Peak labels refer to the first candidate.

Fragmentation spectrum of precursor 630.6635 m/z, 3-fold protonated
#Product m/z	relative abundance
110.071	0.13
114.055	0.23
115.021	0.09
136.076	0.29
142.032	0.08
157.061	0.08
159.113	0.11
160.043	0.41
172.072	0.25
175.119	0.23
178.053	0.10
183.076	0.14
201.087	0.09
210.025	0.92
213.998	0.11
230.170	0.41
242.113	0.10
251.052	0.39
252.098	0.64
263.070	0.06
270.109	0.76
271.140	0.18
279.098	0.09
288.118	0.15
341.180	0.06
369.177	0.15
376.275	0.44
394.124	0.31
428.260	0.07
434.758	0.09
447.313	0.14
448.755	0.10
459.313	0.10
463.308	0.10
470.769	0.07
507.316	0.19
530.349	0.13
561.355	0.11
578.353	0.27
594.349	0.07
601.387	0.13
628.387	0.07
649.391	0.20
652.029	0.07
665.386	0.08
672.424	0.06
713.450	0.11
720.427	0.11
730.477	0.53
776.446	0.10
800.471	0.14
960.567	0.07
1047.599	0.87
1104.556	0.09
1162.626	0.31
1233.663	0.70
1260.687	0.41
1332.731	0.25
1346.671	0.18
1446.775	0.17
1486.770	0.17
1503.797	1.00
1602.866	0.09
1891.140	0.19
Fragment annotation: y1 +R = 175.119, y4 +PTK[TMT6plex] = 730.477, y6 +TE = 960.567, y7 +S = 1047.599, y8 +D = 1162.626, y9 +A = 1233.663, y10 +V = 1332.731, y11 +N = 1446.775, y12 +G = 1503.797, y13 +V = 1602.866, b1 +[Acetyl]-A = 114.055, b2 +S = 201.087, b3 +S = 288.118, y4-NH3 = 713.450, y12-NH3 = 1486.770, b2-H2O = 183.076, b3-H2O = 270.109, b4-H2O = 369.177, int(GN) = 172.072, int(VGN) = 271.140, int(TK[TMT6plex]) = 459.313, whole tag = 230.170
Plausible peptides:
  [Acetyl]-ASSVGNVADSTEPTK[TMT6plex]R 0.99
PTMs: acetylation on the N-terminus and a TMT 6/10/11-plex tag on K15; Formula: C75[13C]4H133N22[15N]O30; Explained intensity: 48%; Backbone bonds with an ion: 12 of 15; Species: Homo sapiens; Measured neutral mass: 1888.969 Da; Order taken from the database: T11-E12, P13-K15

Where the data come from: Taxonomy: Homo sapiens. Enzyme used for proteolysis: trypsin. The instrument used was Q Exactive HF-X. Fragments with a clear isotope pattern were recalculated as singly charged ions.